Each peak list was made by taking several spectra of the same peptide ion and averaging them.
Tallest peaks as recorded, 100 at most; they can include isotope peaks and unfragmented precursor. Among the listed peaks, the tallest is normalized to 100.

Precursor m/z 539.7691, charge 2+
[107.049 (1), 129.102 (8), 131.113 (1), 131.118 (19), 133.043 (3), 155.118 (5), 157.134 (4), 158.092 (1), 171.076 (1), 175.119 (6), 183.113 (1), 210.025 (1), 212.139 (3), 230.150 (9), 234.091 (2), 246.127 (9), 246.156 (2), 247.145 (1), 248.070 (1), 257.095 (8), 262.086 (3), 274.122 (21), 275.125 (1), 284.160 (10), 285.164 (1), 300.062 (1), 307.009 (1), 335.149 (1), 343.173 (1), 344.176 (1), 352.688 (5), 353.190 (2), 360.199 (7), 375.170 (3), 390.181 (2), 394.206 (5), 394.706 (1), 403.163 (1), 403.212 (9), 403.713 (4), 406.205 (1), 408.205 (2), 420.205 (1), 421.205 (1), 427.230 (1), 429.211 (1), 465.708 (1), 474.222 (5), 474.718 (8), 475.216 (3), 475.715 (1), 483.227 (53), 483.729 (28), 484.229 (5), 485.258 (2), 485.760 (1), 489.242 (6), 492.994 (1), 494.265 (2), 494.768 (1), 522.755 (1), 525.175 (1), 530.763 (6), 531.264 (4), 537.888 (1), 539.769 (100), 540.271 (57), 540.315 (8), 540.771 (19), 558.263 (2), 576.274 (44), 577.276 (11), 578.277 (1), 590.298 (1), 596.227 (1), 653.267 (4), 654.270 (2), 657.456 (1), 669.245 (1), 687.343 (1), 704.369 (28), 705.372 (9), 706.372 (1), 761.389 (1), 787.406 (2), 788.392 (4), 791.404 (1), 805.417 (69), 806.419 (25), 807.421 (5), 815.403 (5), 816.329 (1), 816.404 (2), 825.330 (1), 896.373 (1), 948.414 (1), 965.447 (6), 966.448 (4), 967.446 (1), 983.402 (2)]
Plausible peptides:
- LC[Carbamidomethyl]TKSENAR, probability 99%
Chemical formula: C42H75N15O16S
Calculated mass: 1077.5237 Da
Bonds covered: 8 of 8
From protein: Keratin, type I cuticular Ha1 (KRT31, Q15323)
Protein's organism: Homo sapiens
Fragment ions: 133.043 = immonium C(cam) | 158.092 = y1-NH3+ | 175.119 = y1+ | 212.139 = int TK-H2O | 230.150 = int TK | 234.091 = int C[Carbamidomethyl]T-CO | 246.127 = a2+ | 246.156 = y2+ | 262.086 = int C[Carbamidomethyl]T | 274.122 = b2+ | 275.125 = b2+ isotope | 343.173 = y3-NH3+ | 352.688 = y6++ | 353.190 = y6++ isotope | 360.199 = y3+ | 375.170 = b3+ | 390.181 = int C[Carbamidomethyl]TK | 394.206 = y7-H2O++ | 394.706 = y7-H2O++ isotope | 403.212 = y7++ | 403.713 = y7++ isotope | 474.222 = y8-H2O++ | 474.718 = y8-NH3++ | 475.216 = y8-NH3++ isotope | 475.715 = y8-NH3++ 2nd isotope | 483.227 = y8++ | 483.729 = y8++ isotope | 484.229 = y8++ 2nd isotope | 485.258 = b4-H2O+ | 489.242 = y4+ | 530.763 = prec-H2O++ | 531.264 = prec-H2O++ isotope | 539.769 = prec++ | 540.271 = prec++ isotope | 540.771 = prec++ 2nd isotope | 558.263 = y5-H2O+ | 576.274 = y5+ | 577.276 = y5+ isotope | 578.277 = y5+ 2nd isotope | 590.298 = b5+ | 687.343 = y6-NH3+ | 704.369 = y6+ | 705.372 = y6+ isotope | 706.372 = y6+ 2nd isotope | 787.406 = y7-H2O+ | 788.392 = y7-NH3+ | 805.417 = y7+ | 806.419 = y7+ isotope | 807.421 = y7+ 2nd isotope | 948.414 = y8-NH3+ | 965.447 = y8+ | 966.448 = y8+ isotope | 967.446 = y8+ 2nd isotope

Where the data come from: Biological source: Homo sapiens. Peptide fragmentation: HCD.